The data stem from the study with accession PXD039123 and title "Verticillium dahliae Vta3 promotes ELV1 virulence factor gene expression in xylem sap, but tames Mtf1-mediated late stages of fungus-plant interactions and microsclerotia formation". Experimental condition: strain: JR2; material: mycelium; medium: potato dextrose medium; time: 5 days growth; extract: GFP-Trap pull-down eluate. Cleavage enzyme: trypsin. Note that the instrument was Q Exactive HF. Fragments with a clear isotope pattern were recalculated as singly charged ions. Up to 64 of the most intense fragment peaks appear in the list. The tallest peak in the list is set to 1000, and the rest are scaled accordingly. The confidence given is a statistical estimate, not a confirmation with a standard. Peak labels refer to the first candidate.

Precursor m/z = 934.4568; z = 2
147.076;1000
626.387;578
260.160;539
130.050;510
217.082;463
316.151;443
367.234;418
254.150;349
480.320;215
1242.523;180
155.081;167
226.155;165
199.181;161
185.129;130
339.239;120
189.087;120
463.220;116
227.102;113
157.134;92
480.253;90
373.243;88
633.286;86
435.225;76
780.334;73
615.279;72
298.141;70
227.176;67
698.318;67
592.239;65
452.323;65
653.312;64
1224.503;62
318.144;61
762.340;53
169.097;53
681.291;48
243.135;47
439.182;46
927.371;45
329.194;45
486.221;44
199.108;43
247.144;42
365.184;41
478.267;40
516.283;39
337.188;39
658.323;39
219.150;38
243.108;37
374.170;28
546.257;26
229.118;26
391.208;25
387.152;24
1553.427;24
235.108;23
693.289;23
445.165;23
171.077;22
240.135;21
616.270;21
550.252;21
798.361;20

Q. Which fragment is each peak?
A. y1-NH3 (130.050); y1 (147.076); PG internal (155.081); a2 (189.087); LI-CO internal (199.181); b2 (217.082); VF-CO internal (219.150); LI internal (227.176); EV internal (229.118); FS internal (235.108); NQ internal (243.108); y2-NH3 (243.135); VF internal (247.144); PGV internal (254.150); y2 (260.160); b3-H2O (298.141); b3 (316.151); PGVL internal (367.234); y3 (373.243); a4 (435.225); SDNQ internal (445.165); b4 (463.220); PGVLI internal (480.320); b5 (550.252); y6 (626.387); b6-H2O (633.286); b7 (798.361); b11-H2O (1224.503); b11 (1242.523)

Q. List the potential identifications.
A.
#1 SEVFSTFSDNQPGVLIQ, probability 0.99

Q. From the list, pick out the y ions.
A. y1, y2, y3 and y6.

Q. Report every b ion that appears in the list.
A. b2, b3, b4, b5, b7 and b11.

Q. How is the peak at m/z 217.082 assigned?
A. m/z 217.082 corresponds to b2, i.e. the first 2 residues (SE), charge 1+.

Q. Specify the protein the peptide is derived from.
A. Hsp70-like protein (BJF96_g302, A0A2J8E5I6), residues 427 to 443.